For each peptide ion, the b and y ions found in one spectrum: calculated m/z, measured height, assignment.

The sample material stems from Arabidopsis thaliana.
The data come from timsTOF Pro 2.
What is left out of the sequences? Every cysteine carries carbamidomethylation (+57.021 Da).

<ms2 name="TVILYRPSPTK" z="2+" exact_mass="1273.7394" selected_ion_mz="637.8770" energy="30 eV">
<mass_to_charge>314.207 529.298 685.399 843.509 848.462 961.547 1074.631 1128.641 1173.699</mass_to_charge>
<int>0.860 0.512 0.574 0.403 0.644 0.721 1.000 0.736 0.597</int>
<annotation>"b_3" "y_5" "y_6" "b_7" "y_7" "y_8" "y_9" "b_10" "y_10"</annotation>
</ms2>

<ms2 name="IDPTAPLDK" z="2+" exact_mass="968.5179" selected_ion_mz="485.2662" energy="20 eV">
<mass_to_charge>472.277 543.314 595.309 644.361 741.414 856.441</mass_to_charge>
<int>0.257 0.881 0.853 1.000 0.917 0.917</int>
<annotation>"y_4" "y_5" "b_6" "y_6" "y_7" "y_8"</annotation>
</ms2>

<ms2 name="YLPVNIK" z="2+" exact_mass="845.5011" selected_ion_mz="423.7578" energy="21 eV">
<mass_to_charge>277.155 374.240 473.308 570.361 683.445</mass_to_charge>
<int>0.162 0.233 0.136 1.000 0.184</int>
<annotation>"b_2" "y_3" "y_4" "y_5" "y_6"</annotation>
</ms2>

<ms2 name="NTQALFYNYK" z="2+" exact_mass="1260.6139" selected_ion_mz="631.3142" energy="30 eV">
<mass_to_charge>310.176 415.194 424.219 528.278 587.282 734.351 838.409 847.435 918.472 1046.531</mass_to_charge>
<int>1.000 0.611 0.913 0.532 0.865 0.683 0.159 0.865 0.738 0.167</int>
<annotation>"y_2" "b_4" "y_3" "b_5" "y_4" "y_5" "b_7" "y_6" "y_7" "y_8"</annotation>
</ms2>

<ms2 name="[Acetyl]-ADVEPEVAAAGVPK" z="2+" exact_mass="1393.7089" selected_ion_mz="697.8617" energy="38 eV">
<mass_to_charge>244.166 328.150 400.255 457.193 471.293 542.330 613.367 841.478 938.531 1067.573</mass_to_charge>
<int>0.837 0.184 0.447 0.695 0.780 0.964 0.794 0.858 1.000 0.255</int>
<annotation>"y_2" "b_3" "y_4" "b_4" "y_5" "y_6" "y_7" "y_9" "y_10" "y_11"</annotation>
</ms2>

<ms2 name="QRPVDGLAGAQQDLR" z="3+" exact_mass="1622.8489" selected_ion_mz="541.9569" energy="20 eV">
<mass_to_charge>330.177 365.696 383.714 403.230 429.725 447.743 483.262 486.267 531.289 611.320 653.337 659.347 730.384 766.421 787.406 837.458 858.443 894.479</mass_to_charge>
<int>1.000 0.851 0.827 0.756 0.929 0.756 0.774 0.768 0.673 0.917 0.482 0.488 0.375 0.298 0.815 0.458 0.476 0.363</int>
<annotation>"y_5^2" "y_6^2" "b_7^2" "y_3" "y_8^2" "b_9^2" "b_10^2" "y_9^2" "y_4" "b_12^2" "b_6" "y_5" "y_6" "b_7" "y_7" "b_8" "y_8" "b_9"</annotation>
</ms2>

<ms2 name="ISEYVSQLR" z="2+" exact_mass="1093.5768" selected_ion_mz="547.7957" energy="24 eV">
<mass_to_charge>330.166 493.229 503.294 602.362 765.425 894.468 981.500</mass_to_charge>
<int>0.596 0.625 1.000 0.434 0.857 0.468 0.517</int>
<annotation>"b_3" "b_4" "y_4" "y_5" "y_6" "y_7" "y_8"</annotation>
</ms2>

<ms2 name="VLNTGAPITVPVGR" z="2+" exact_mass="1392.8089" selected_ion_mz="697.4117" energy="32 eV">
<mass_to_charge>327.203 428.250 428.262 485.272 527.330 556.309 628.378 653.362 766.446 838.515 909.552 966.562 966.573 1067.621 1181.664</mass_to_charge>
<int>0.322 0.231 0.498 0.281 0.377 0.327 0.890 0.382 0.292 0.789 1.000 0.256 0.342 0.292 0.367</int>
<annotation>"b_3" "b_4" "y_4" "b_5" "y_5" "b_6" "y_6" "b_7" "b_8" "y_8" "y_9" "b_10" "y_10" "y_11" "y_12"</annotation>
</ms2>